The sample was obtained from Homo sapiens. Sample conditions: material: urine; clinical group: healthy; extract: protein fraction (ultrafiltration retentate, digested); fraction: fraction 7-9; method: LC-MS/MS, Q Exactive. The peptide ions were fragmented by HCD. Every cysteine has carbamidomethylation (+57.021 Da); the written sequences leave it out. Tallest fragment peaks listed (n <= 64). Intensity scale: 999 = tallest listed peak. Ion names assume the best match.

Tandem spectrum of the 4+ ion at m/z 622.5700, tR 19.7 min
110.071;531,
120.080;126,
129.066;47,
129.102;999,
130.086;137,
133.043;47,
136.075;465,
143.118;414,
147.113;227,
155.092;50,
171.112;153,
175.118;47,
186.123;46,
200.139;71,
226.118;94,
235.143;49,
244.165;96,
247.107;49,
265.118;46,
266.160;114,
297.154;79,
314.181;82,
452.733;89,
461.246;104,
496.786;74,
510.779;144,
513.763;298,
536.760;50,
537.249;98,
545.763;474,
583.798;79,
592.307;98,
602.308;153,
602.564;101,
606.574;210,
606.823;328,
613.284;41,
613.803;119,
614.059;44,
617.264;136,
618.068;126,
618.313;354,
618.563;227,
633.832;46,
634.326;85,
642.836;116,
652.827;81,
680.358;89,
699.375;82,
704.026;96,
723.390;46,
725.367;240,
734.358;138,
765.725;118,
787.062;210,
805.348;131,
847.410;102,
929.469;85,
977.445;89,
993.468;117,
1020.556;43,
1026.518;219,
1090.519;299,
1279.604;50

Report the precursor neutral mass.
(m/z − 1.00728) × 4 = 2486.251 Da.

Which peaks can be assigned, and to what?
129.102 -> y1-H2O, 130.086 -> y1-NH3, 136.075 -> imm. Y, 147.113 -> y1, 186.123 -> b2, 226.118 -> internal QP, 247.107 -> internal YT-H2O, 265.118 -> internal YT, 297.154 -> b3-NH3, 314.181 -> b3, 452.733 -> b8-NH3^2, 461.246 -> b8^2, 510.779 -> b9^2, 513.763 -> y9-CH4SO^2, 536.760 -> y9-H2O^2, 537.249 -> y9-NH3^2, 545.763 -> y9^2, 583.798 -> b10-NH3^2, 592.307 -> b10^2, 602.308 -> y10^2, 606.574 -> prec-CH4SO^4, 606.823 -> prec-CH4SO^4+i, 618.068 -> prec-H2O^4, 618.313 -> prec-NH3^4, 618.563 -> prec-NH3^4+i, 633.832 -> b11-H2O^2, 634.326 -> b11-NH3^2, 642.836 -> b11^2, 652.827 -> y11^2, 699.375 -> b12^2, 725.367 -> y18^3, 734.358 -> y12^2, 787.062 -> y20^3, 929.469 -> y8-CH4SO, 993.468 -> y8, 1020.556 -> b9, 1026.518 -> y9-CH4SO, 1090.519 -> y9

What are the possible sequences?
KGQPREPQVYTLPPSREEM(ox)TK
Match confidence: 99%

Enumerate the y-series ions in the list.
y1, y8, y9, y10, y11, y12, y18 and y20.

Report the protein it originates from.
Immunoglobulin heavy constant gamma 2 (IGHG2, P01859), residues 219 to 239; it is shared, with other genes numbering 1.